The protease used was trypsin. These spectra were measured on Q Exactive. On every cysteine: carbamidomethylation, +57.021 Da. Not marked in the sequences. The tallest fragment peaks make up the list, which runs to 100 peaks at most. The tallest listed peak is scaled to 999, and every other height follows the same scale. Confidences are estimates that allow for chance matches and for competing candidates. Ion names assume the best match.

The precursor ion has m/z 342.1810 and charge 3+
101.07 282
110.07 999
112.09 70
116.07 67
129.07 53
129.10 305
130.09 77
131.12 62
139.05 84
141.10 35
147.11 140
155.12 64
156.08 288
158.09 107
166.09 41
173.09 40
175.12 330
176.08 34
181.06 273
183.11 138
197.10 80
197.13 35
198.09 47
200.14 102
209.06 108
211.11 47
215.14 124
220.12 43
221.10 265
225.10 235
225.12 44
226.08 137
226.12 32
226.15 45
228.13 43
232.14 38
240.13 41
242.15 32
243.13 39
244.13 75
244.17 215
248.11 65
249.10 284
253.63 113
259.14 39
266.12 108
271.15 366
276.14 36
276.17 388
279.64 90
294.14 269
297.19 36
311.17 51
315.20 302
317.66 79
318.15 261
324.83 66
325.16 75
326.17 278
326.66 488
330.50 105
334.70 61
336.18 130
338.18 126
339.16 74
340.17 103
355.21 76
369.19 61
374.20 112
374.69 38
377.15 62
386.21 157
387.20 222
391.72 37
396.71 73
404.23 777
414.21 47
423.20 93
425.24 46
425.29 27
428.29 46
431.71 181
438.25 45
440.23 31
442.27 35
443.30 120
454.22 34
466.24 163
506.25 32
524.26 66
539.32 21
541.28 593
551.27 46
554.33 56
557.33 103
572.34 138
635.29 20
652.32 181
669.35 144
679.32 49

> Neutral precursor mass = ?
1023.521 Da, where the mass equals 3 times (m/z − 1.00728).

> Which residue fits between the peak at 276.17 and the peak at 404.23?
The interval measures 128.06 and matches glutamine (Q), residue mass 128.06.

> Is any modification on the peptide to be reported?
No, there is none to report.

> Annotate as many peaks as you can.
175.12,y(1) +R
276.17,y(2) +T
404.23,y(3) +Q
541.28,y(4) +H
271.15,y(4)^2+
669.35,y(5) +Q
391.72,y(6)^2+ +L
158.09,y(1)-NH3
259.14,y(2)-NH3
386.21,y(3)-H2O
387.20,y(3)-NH3
524.26,y(4)-NH3
652.32,y(5)-NH3
326.17,y(5)-H2O^2+
326.66,y(5)-NH3^2+
440.23,y(7)-NH3^2+
225.10,b(2)-H2O
226.08,b(2)-NH3
338.18,b(3)-H2O
466.24,b(4)-H2O
101.07,a(1)
336.18,prec-H2O^3+
200.14,internal NL-CO
228.13,internal NL
242.15,internal LQ
266.12,internal QH
110.07,H immonium
112.09,R-NH3 immonium

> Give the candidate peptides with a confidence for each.
QNLQHQTR 99%

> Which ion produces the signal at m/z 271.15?
It is y(4)^2+ at m/z 271.15: the last 4 residues (HQTR), charge 2+.